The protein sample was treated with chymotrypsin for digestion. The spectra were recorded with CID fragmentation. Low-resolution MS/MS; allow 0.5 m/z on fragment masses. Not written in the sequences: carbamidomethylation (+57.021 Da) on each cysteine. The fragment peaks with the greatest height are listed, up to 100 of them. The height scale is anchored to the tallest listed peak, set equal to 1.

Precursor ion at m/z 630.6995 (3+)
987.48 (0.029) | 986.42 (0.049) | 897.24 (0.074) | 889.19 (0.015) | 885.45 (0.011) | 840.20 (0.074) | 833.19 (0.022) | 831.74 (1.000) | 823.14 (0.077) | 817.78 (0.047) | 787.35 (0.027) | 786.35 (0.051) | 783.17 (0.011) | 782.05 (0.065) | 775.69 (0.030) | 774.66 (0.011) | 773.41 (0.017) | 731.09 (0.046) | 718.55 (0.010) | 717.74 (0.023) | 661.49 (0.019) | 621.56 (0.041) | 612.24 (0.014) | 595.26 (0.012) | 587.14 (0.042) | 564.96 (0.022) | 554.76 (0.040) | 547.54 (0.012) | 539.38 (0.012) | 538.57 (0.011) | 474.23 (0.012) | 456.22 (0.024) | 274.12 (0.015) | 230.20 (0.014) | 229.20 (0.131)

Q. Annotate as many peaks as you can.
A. 229.20 [y2] | 456.22 [b4] | 775.69 [y13(2+)] | 782.05 [b13(2+)] | 831.74 [b14(2+)] | 840.20 [y14(2+)] | 897.24 [y15(2+)]

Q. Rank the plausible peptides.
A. {"PNEDIVERNIRIIVPL": "99%"}

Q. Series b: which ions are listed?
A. b4, b13 and b14.

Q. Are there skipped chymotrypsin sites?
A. None.

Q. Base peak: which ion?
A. m/z 831.74 is due to b14(2+), that is, the first 14 residues (PNEDIVERNIRIIV), charge 2+.

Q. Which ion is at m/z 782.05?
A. The peak at m/z 782.05 is assigned to b13(2+), which represents the first 13 residues (PNEDIVERNIRII), charge 2+.